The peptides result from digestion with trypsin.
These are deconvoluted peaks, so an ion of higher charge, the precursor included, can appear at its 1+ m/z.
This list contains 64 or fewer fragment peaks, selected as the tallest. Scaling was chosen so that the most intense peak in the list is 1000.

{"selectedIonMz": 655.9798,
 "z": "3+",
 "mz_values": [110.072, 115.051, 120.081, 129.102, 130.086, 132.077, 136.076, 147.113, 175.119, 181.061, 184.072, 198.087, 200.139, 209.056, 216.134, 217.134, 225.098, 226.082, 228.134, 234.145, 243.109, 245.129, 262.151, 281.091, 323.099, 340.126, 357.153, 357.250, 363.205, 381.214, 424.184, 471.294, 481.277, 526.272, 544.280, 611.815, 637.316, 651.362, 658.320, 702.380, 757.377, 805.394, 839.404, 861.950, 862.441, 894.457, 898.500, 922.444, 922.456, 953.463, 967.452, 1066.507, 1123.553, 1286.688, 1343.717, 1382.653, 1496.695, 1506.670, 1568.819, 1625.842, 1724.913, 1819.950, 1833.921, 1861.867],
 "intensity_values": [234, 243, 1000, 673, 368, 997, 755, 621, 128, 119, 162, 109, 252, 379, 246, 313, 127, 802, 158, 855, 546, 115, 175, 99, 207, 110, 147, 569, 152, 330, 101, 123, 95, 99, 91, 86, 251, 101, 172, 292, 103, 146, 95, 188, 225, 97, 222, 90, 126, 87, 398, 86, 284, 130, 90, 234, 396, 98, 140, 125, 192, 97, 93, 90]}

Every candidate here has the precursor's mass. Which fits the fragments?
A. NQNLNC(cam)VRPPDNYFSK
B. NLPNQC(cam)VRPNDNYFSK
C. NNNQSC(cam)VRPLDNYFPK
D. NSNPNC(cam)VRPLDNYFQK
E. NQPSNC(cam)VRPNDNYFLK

A. b and y ions with a match: 13 for A, 6 for B, 1 for C, 1 for D and 2 for E.

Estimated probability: 99%
Fragment ions:
ion	m/z
F immonium	120.081
y_1-H2O+	129.102
y_1-NH3+	130.086
Y immonium	136.076
y_1+	147.113
internal NL-CO	200.139
y_2-H2O+	216.134
b_2-H2O+	225.098
b_2-NH3+	226.082
internal NL	228.134
y_2+	234.145
b_2+	243.109
b_3-NH3+	340.126
b_3+	357.153
y_3-H2O+	363.205
y_3+	381.214
internal PPDN	424.184
y_4+	544.280
y_10++	611.815
y_5+	658.320
y_13++	805.394
y_8+	967.452
y_9+	1123.553
y_11+	1382.653
y_12+	1496.695